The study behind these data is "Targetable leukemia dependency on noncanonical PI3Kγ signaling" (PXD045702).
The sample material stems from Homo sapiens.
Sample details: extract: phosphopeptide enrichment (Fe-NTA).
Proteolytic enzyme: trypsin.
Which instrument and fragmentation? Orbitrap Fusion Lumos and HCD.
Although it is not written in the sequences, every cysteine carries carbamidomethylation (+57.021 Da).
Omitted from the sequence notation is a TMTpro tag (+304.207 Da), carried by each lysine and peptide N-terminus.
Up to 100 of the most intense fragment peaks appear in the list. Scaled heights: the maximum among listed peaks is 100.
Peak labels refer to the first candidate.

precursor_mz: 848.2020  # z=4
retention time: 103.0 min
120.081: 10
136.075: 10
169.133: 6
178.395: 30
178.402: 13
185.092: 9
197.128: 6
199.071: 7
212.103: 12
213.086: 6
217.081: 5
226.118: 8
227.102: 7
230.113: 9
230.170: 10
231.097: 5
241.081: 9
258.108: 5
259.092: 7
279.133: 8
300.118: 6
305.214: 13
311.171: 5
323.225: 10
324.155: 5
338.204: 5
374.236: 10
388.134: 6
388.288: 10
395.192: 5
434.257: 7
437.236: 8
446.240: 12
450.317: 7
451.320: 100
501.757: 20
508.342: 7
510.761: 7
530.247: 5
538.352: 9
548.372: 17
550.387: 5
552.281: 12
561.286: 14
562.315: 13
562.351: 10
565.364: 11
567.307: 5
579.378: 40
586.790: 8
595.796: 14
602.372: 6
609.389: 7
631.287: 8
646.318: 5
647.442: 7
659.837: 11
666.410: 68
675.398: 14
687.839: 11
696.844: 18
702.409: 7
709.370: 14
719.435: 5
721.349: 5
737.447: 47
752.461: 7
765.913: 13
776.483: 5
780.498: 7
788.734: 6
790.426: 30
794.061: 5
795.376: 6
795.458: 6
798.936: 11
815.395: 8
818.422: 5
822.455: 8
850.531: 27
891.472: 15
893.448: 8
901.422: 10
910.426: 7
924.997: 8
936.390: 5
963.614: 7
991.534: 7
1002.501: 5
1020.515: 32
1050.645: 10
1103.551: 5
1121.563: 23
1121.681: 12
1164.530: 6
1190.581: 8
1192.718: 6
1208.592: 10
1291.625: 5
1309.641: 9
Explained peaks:
y1 +K	451.320
y2 +Q	579.378
y3 +S	666.410
y4 +A	737.447
y5 +L	850.531
y6 +L	963.614
y7 +S	1050.645
y8 +A	1121.681
y9 +A	1192.718
b1 +E	434.257
b2 +Q	562.315
b3 +L	675.398
b4 +D	790.426
b5 +T	891.472
b6 +E	1020.515
b7 +T	1121.563
b8 +S	1208.592
b9 +T	1309.641
y2-NH3	562.351
y4-H2O	719.435
y11-H2O++	702.409
b6-H2O	1002.501
b7-H2O	1103.551
b8-H2O	1190.581
b9-H2O	1291.625
int. DT-H2O	199.071
int. TQ-H2O	212.103
int. TE-H2O	213.086
int. DT	217.081
int. TQ	230.113
int. TE	231.097
intact tag	305.214
Peptide matches:
  EQLDTETSTTQSETIQTAASLLASQK, 0.99
Modifications: only the fixed ones; Molecular formula: C130[13C]14H243N33[15N]4O55; Calculated mass: 3388.7706 Da; Intensity explained: 49%; Backbone bonds with an ion: 18 of 25; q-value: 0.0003; Source protein: Poly(A) polymerase alpha (PAPOLA, P51003); Location: 690-715; Residues whose order the peaks leave open: T10-T17